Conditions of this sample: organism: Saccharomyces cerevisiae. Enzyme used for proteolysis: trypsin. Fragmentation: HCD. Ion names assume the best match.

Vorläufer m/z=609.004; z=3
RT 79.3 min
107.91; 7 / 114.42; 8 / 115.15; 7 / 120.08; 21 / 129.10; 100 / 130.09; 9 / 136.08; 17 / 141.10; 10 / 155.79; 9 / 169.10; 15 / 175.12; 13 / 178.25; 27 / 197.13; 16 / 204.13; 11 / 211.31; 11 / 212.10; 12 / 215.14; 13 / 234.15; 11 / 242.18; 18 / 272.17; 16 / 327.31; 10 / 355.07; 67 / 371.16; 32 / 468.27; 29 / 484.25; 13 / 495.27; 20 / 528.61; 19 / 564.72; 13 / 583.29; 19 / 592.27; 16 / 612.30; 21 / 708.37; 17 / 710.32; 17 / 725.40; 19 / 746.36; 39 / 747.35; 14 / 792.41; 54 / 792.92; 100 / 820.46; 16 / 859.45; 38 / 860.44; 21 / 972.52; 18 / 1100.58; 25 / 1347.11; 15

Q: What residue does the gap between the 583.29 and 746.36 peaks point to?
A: Here the gap is 163.07, a match for tyrosine (Y) with its residue mass of 163.06.

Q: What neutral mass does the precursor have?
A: 1823.990 Da, the result of (m/z minus 1.00728) times 3.

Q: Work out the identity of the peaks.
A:
y1 +R: 175.12
y4 +HGV: 468.27
y5 +D: 583.29
y6 +Y: 746.36
y7 +L: 859.45
y8 +I: 972.52
y9 +Q: 1100.58
y12^2 +SDI: 708.37
y14^2 +PA: 792.41
y14^3: 528.61
b2 +LK: 242.18
b4-NH3^2: 197.13
internal-PASDIQ: 612.30
immonium Y: 136.08
y14^2 isotope: 792.92

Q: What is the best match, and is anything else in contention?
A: LKPASDIQILYDHGVR
Chance of being right: 99%
Alternatives: none close